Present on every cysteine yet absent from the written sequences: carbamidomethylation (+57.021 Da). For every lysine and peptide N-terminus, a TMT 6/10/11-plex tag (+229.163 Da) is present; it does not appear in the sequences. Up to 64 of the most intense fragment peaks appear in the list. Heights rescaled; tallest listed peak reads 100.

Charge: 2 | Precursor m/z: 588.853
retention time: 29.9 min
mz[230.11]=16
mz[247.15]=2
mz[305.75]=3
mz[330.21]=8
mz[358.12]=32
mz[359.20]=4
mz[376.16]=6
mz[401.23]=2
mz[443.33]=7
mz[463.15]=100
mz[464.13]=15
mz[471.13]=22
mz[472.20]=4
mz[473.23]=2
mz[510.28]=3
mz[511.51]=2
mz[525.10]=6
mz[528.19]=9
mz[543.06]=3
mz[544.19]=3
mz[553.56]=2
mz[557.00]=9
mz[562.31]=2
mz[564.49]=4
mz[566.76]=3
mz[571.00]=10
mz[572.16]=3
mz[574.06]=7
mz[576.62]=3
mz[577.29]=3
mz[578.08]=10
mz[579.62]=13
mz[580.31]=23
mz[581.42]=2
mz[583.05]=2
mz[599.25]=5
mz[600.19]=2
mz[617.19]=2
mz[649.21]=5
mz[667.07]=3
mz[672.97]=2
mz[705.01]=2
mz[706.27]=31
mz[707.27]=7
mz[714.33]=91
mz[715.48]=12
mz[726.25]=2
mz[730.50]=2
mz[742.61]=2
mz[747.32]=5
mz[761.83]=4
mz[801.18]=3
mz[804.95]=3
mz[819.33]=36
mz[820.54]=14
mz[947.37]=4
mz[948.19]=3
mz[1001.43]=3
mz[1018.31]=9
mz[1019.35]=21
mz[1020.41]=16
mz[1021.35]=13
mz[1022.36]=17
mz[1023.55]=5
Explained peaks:
ion	m/z
y1+	376.16
y2+	463.15
y3+	578.08
y4+	649.21
y5+	706.27
y6+	819.33
b1+	358.12
b2+	471.13
b3+	528.19
b4+	599.25
b5+	714.33
b3-H2O+	510.28
a1+	330.21
a2+	443.33
p-H2O++	579.62
y2+ M+1	464.13
b2+ M+1	472.20
b4+ M+1	600.19
y5+ M+1	707.27
b5+ M+1	715.48
Peptide: QLGADSK [almost certain, 99%]
Modifications: only the fixed ones | Chemical formula: C45[13C]8H91N11[15N]2O16 | Cleavages seen: 6 of 6 | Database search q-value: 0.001 | Precursor neutral mass: 1175.691 Da

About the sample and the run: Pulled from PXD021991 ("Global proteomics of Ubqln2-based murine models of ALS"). Species listed for the study: Homo sapiens and Mus musculus. Protein cleavage by trypsin. The experiment used CID for fragmentation. Fragment m/z values are accurate only to about 0.5.